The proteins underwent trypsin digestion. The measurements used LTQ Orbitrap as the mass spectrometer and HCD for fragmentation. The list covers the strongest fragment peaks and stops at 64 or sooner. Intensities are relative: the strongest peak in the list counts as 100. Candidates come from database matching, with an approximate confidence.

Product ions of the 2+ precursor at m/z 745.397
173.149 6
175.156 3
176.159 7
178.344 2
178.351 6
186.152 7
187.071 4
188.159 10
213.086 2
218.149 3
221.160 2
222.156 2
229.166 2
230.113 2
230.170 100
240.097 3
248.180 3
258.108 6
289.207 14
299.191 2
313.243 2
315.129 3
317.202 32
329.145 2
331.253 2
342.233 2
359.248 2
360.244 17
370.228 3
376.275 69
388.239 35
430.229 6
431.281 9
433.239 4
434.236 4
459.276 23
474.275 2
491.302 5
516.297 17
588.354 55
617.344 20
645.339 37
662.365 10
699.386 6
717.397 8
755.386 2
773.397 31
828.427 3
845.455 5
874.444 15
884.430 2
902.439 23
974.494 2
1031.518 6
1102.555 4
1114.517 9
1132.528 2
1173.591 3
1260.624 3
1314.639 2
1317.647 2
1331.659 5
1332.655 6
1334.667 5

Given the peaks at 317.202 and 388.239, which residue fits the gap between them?
Delta = 71.037; match: alanine (A) (residue mass 71.037).

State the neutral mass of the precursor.
Neutral mass = 2 × (m/z − 1.00728) = 1488.779 Da.

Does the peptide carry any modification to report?
Yes, this peptide carries a TMT 6/10/11-plex tag on the N-terminus and a TMT 6/10/11-plex tag on K10.

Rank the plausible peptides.
[TMT6plex]-SAAGEQEPDK[TMT6plex] (confidence 99%)

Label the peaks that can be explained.
187.071 -> int GE; 213.086 -> int PD; 230.113 -> int EQ-CO; 230.170 -> intact tag; 240.097 -> int EQ-H2O; 258.108 -> int EQ; 289.207 -> a1; 315.129 -> int GEQ; 317.202 -> b1; 329.145 -> int AAGE; 359.248 -> y1-NH3; 360.244 -> a2; 370.228 -> b2-H2O; 376.275 -> y1; 388.239 -> b2; 431.281 -> a3; 459.276 -> b3; 474.275 -> y2-NH3; 491.302 -> y2; 516.297 -> b4; 588.354 -> y3; 617.344 -> a5; 645.339 -> b5; 699.386 -> y4-H2O; 717.397 -> y4; 755.386 -> b6-H2O; 773.397 -> b6; 828.427 -> y5-NH3; 845.455 -> y5; 874.444 -> a7; 884.430 -> b7-H2O; 902.439 -> b7; 974.494 -> y6; 1031.518 -> y7; 1102.555 -> y8; 1114.517 -> b9; 1173.591 -> y9